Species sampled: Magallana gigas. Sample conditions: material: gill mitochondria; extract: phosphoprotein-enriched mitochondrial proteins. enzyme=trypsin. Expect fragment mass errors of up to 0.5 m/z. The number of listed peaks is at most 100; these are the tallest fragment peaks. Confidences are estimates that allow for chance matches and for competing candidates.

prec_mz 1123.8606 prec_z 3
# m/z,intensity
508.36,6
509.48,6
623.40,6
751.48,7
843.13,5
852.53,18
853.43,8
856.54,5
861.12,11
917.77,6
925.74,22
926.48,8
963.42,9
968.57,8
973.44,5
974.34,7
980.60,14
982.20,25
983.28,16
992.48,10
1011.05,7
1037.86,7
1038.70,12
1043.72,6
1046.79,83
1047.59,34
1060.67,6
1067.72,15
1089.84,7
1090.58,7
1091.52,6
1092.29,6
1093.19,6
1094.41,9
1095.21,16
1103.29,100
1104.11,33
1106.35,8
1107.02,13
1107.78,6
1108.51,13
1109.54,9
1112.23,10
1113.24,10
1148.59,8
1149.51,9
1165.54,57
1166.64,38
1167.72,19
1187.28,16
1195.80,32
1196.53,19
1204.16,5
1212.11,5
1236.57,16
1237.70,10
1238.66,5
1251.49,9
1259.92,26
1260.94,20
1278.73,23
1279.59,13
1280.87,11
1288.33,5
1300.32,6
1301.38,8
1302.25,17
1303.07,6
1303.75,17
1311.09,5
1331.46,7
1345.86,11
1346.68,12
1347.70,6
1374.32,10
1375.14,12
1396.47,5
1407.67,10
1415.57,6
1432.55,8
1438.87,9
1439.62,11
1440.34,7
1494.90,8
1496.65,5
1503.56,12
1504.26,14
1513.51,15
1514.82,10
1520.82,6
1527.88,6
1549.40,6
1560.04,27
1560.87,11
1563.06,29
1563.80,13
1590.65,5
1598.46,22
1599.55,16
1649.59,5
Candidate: NHLEWSPTRDPEEEELELGQQTQDYVAR (confident, 99%)
PTMs: none
Elemental formula: C144H217N41O53
Mass error: +1.6 ppm
Matched intensity: 57%
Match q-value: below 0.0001
Peak assignments:
508.36: y4
623.40: y5
751.48: y6
852.53: y7
853.43: y7 M+1
861.12: b14^2+
925.74: b15^2+
963.42: y8-17
980.60: y8
982.20: b16^2+
1046.79: b17^2+
1067.72: y18^2+
1090.58: y9-18
1103.29: b18^2+
1108.51: y9
1109.54: y9 M+1
1148.59: y10-17
1165.54: y10
1166.64: y10 M+1
1195.80: b20^2+
1236.57: b10
1237.70: b10 M+1
1259.92: b21^2+
1278.73: y11
1279.59: y11 M+1
1302.25: y22^2+
1345.86: y23^2+
1374.32: b23^2+
1407.67: y12
1438.87: y24^2+
1503.56: y25^2+
1504.26: b25-18^2+
1513.51: b25^2+
1520.82: y13
1560.04: y26^2+
1563.06: b26^2+
1563.80: a13
1598.46: b27^2+